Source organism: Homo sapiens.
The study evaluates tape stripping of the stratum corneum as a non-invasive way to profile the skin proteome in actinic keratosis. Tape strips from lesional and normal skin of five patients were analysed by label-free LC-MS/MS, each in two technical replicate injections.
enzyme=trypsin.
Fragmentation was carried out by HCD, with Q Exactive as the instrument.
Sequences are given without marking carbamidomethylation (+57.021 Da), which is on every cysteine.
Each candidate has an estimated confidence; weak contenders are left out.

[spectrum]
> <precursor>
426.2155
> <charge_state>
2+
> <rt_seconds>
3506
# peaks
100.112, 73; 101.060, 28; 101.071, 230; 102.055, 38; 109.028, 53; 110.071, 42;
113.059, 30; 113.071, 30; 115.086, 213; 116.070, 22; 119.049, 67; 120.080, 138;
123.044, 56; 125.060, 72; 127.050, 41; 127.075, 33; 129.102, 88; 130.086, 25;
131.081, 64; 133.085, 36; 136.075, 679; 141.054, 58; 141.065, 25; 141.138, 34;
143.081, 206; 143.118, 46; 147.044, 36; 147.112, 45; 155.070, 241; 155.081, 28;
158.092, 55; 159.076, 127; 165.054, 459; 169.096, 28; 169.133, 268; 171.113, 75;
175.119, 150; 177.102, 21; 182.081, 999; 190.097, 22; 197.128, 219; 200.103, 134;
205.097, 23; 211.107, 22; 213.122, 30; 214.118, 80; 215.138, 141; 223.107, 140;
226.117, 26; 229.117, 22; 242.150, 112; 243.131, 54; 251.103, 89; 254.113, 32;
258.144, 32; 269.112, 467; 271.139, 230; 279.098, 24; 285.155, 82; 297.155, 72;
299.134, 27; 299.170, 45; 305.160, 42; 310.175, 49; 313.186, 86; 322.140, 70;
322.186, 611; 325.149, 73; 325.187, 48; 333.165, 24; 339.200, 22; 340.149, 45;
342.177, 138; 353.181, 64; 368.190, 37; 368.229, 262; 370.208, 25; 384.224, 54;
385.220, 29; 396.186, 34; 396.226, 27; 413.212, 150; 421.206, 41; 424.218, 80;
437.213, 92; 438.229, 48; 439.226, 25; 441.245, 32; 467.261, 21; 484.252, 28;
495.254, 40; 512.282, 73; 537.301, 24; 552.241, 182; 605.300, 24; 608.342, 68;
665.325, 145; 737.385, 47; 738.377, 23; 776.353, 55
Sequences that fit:
- AAQAAVASY, 0.99
Elemental formula: C37H58N10O13
Explained intensity: 41%
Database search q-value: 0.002
Protein: Cystatin-M (CST6, Q15828)
Residues: 51-59
Peptide ends: one end was not made by the enzyme
Fragment ions: {"182.081": "y(1)", "136.075": "Y immonium", "269.112": "y(2)", "271.139": "b(3)", "101.071": "Q immonium", "115.086": "a(2)", "143.081": "b(2)", "413.212": "b(5)", "342.177": "b(4)", "242.150": "AAV internal", "251.103": "y(2)-H2O", "313.186": "AAVA internal", "512.282": "b(6)", "325.149": "b(4)-NH3", "322.140": "y(3)-H2O", "340.149": "y(3)", "421.206": "y(4)-H2O", "495.254": "b(6)-NH3", "396.186": "b(5)-NH3", "254.113": "b(3)-NH3", "258.144": "VAS internal", "385.220": "a(5)", "370.208": "QAAV internal"}